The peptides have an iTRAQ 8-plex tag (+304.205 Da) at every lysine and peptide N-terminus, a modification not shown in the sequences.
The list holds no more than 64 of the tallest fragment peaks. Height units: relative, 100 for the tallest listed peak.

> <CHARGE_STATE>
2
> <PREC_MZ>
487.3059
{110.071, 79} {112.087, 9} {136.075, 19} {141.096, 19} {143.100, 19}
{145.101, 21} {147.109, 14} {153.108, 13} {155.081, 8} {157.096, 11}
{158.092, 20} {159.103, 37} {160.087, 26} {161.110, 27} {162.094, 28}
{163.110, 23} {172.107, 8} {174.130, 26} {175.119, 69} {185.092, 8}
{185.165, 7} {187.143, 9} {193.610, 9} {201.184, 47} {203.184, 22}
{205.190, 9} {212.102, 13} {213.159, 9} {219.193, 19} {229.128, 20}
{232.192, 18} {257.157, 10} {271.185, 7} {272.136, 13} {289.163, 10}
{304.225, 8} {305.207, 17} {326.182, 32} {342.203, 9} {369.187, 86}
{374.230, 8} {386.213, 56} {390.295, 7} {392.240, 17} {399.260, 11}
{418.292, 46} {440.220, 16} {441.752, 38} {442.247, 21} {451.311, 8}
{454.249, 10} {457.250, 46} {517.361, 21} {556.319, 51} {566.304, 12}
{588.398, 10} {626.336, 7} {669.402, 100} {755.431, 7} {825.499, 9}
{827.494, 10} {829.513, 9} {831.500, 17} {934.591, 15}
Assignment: LVAPGGR
Confidence: very likely, 95%
Alternative assignments: nothing close
Mods: only the fixed ones; Molecular formula: C36[13C]7H76N13[15N]O11; Monoisotopic mass: 972.6023 Da; Precursor mass error: -5.2 ppm; Intensity explained: 36%; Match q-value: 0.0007; Source protein: Uncharacterized protein (PHATR_10319, B5Y4R1); Precursor neutral mass: 972.597 Da
Ion assignments: imm R-NH3 at 112.087; y1-NH3 at 158.092; y1 at 175.119; y4++ at 193.610; int PGG at 212.102; y5++ at 229.128; y3-NH3 at 272.136; y3 at 289.163; y4-NH3 at 369.187; y4 at 386.213; a1 at 390.295; b1 at 418.292; y5-NH3 at 440.220; y5 at 457.250; b2 at 517.361; y6 at 556.319; b3 at 588.398

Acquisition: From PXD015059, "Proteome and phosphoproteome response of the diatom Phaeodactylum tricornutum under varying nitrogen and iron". Biological source: Phaeodactylum tricornutum. Conditions of this sample: material: cells. Protein cleavage by trypsin. Which instrument? LTQ Orbitrap Velos.